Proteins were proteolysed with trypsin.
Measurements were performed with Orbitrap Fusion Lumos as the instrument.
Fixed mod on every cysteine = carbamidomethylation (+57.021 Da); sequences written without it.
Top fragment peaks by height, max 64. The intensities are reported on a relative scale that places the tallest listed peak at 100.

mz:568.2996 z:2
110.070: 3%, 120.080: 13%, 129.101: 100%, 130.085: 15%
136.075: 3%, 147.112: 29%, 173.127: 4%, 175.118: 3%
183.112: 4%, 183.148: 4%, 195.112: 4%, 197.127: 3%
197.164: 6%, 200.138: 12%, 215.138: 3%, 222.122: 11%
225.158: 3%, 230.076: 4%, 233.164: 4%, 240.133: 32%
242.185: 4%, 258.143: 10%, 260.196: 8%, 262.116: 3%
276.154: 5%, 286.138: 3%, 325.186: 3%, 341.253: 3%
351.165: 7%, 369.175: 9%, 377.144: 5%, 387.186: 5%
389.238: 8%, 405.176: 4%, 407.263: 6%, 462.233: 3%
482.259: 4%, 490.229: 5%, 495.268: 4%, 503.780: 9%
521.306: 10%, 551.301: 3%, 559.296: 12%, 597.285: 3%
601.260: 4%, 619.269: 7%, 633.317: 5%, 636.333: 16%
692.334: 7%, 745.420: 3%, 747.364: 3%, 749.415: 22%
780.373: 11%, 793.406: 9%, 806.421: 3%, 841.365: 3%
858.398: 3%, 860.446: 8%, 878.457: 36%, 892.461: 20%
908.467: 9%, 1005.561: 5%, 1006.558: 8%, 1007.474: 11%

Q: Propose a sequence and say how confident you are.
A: EKELDNFIK (almost certain, 99%)

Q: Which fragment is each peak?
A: 147.112: y1, 260.196: y2, 407.263: y3, 521.306: y4, 636.333: y5, 749.415: y6, 878.457: y7, 1006.558: y8, 503.780: y8++, 258.143: b2, 387.186: b3, 129.101: y1-H2O, 130.085: y1-NH3, 860.446: y7-H2O, 495.268: y8-NH3++, 240.133: b2-H2O, 369.175: b3-H2O, 482.259: b4-H2O, 597.285: b5-H2O, 858.398: b7-H2O, 559.296: p-H2O++, 230.076: internal DN, 262.116: internal NF, 377.144: internal DNF, 490.229: internal LDNF, 120.080: Imm-F
Looks chimeric with: KLVFEQIEK (2+), giving 242.185: b2, 276.154: y2, 341.253: b3, 389.238: y3, 745.420: b6, 793.406: y6, 1005.561: y8